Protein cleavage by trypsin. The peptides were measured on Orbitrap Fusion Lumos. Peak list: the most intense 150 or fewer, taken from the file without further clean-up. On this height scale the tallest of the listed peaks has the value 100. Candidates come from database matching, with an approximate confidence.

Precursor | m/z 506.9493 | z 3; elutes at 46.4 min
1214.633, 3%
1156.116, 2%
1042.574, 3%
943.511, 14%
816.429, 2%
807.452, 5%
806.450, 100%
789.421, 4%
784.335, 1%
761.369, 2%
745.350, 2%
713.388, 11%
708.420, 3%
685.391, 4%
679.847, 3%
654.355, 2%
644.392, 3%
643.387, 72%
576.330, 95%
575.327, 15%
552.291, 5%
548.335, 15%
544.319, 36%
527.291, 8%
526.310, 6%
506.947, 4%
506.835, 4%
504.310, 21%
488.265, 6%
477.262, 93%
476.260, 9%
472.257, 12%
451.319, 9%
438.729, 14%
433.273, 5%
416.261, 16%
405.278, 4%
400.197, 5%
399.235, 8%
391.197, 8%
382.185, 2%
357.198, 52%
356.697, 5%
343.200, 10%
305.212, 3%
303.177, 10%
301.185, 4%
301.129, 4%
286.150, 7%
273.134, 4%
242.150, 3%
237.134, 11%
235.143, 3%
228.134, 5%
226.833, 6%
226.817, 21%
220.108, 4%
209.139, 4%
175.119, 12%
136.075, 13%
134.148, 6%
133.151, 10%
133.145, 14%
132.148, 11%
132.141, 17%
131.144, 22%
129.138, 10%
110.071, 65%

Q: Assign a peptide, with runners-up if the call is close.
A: (+304.21)-GDVHYVQIGAR (prob. 0.99)

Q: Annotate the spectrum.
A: y1 175.12 | y3 303.18 | y4 416.26 | y5 544.32 | y6 643.39 | y7 806.45 | y8 943.51 | y8++ 472.26 | y9 1042.57 | b2 477.26 | b3 576.33 | b4 713.39 | b4++ 357.20 | b5++ 438.73 | b6++ 488.27 | b7++ 552.29 | y3-NH3 286.15 | y4-NH3 399.24 | y5-NH3 527.29 | y7-NH3 789.42 | a3 548.34 | a4 685.39 | p+++ 506.95 | internal-VH-CO 209.14 | internal-VQ 228.13 | internal-VH 237.13 | internal-QI 242.15 | internal-HY-CO 273.13 | internal-HY 301.13 | internal-YVQ 391.20 | internal-VHY 400.20 | immonium H 110.07 | immonium Y 136.08 | whole tag 305.21 | tag reporter 129.14 | tag reporter 131.14 | tag reporter 132.14 | tag reporter 132.15 | tag reporter 133.15 | tag reporter 133.15 | tag reporter 134.15 | y6 iso1 644.39 | y7 iso1 807.45

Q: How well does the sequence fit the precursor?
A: The calculated value is m/z 506.9498, and the resulting error is -1.0 ppm.

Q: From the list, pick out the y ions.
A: y1, y3, y4, y5, y6, y7, y8 and y9.

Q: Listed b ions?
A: b2, b3, b4, b5, b6 and b7.

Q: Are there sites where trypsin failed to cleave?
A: It has none.